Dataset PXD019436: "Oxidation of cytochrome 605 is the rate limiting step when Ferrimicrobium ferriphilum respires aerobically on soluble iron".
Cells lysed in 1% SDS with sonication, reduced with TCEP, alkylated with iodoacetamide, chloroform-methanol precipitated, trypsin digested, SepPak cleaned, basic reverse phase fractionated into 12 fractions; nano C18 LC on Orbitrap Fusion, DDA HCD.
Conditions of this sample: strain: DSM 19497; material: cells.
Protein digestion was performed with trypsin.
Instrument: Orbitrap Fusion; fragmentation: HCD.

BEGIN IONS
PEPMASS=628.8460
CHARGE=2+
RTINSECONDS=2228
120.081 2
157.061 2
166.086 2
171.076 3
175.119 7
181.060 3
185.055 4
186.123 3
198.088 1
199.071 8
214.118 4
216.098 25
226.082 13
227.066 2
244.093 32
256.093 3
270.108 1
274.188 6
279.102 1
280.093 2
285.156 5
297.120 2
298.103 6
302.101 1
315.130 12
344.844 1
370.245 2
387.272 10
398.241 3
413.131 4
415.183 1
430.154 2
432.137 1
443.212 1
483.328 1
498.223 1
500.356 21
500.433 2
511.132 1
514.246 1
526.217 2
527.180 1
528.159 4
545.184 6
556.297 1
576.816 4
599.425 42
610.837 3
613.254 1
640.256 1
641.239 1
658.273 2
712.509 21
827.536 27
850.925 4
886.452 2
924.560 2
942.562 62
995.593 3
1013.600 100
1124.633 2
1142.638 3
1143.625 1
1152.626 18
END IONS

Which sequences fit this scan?
NEADDIVLLVR
How sure: very strong
Also possible: none

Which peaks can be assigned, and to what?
{"1013.600": "y9", "942.562": "y8", "599.425": "y5", "244.093": "b2", "827.536": "y7", "216.098": "a2", "500.356": "y4", "712.509": "y6", "226.082": "b2-H2O", "315.130": "b3", "387.272": "y3", "175.119": "y1", "274.188": "y2", "298.103": "b3-NH3", "545.184": "b5", "413.131": "b4-NH3", "528.159": "b5-NH3", "995.593": "y9-H2O", "1142.638": "y10", "924.560": "y8-H2O", "227.066": "b2-NH3", "430.154": "b4", "1124.633": "y10-H2O", "297.120": "b3-H2O", "370.245": "y3-NH3", "658.273": "b6", "415.183": "internal ADDI", "443.212": "internal DDIV", "641.239": "b6-NH3", "640.256": "b6-H2O", "483.328": "y4-NH3", "302.101": "internal ADD"}